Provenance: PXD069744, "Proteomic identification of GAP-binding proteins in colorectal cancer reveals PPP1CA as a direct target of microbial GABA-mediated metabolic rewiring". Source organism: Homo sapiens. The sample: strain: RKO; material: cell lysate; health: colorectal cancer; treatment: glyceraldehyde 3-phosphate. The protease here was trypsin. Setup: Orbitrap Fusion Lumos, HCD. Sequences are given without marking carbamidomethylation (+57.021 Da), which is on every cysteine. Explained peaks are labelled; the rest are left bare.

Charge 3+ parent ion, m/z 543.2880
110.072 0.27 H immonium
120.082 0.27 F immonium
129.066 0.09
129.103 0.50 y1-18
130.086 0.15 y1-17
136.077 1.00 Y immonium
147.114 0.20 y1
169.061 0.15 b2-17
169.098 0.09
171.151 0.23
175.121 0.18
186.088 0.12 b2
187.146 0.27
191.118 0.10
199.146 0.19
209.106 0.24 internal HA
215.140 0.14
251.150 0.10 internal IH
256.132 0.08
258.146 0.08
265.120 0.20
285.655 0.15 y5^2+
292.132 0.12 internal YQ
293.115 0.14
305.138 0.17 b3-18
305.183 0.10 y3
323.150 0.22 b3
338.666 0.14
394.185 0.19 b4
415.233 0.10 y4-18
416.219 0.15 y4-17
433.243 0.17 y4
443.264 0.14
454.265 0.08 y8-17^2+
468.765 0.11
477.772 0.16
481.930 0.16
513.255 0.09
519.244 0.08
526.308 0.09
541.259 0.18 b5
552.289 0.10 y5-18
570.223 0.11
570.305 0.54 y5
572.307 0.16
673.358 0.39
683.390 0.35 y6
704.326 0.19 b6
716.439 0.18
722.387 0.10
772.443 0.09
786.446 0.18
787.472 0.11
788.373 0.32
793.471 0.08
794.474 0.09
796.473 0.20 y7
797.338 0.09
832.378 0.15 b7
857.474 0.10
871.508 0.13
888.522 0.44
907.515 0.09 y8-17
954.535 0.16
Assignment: GQHAFYQLIHQGTK, 0.99
Mods: none; Formula: C74H110N22O20; Calculated mass: 1626.8267 Da; Intensity explained: 53%; Backbone bonds with an ion: 11 of 13; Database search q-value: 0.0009; From protein: Glucose-6-phosphate isomerase (GPI, P06744); Protein positions: 387-400; Taxon: Homo sapiens; Termini: one end was not made by the enzyme